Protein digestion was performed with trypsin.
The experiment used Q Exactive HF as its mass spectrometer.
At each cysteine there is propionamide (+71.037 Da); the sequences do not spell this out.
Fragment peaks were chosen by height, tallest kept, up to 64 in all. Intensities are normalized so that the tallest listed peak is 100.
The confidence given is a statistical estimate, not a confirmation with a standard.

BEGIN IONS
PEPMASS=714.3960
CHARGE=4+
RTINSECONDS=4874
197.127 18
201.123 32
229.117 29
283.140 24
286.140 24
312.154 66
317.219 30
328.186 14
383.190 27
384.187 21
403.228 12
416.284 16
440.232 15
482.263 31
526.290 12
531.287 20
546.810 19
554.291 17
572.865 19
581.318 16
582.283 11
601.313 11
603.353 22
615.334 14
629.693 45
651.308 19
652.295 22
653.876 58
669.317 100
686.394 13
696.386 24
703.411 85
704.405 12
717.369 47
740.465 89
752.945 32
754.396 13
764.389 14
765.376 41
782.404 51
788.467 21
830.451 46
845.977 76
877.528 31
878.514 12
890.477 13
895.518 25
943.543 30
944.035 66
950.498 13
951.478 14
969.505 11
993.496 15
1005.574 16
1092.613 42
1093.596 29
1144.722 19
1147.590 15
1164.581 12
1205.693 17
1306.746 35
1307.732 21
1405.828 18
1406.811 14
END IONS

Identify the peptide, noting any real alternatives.
SVPANTGLDLPVDAVVTLSQHPNIVGIK (secure, 99%)

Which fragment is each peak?
* 197.127 = VP internal
* 201.123 = VT internal
* 229.117 = LD internal
* 283.140 = PAN internal
* 286.140 = GLD internal
* 312.154 = PVD internal
* 317.219 = y3
* 383.190 = PVDA internal
* 384.187 = PANT internal
* 416.284 = y4
* 482.263 = PVDAV internal
* 546.810 = y10++
* 554.291 = PANTGL internal
* 603.353 = y11++
* 629.693 = y18+++
* 653.876 = y12++
* 703.411 = y13++
* 740.465 = y7
* 752.945 = y14++
* 788.467 = y15++
* 845.977 = y16++
* 877.528 = y8
* 895.518 = y17++
* 944.035 = y18++
* 950.498 = b10-H2O
* 951.478 = b10-NH3
* 1005.574 = y9
* 1092.613 = y10
* 1147.590 = b12-NH3
* 1205.693 = y11
* 1306.746 = y12
* 1405.828 = y13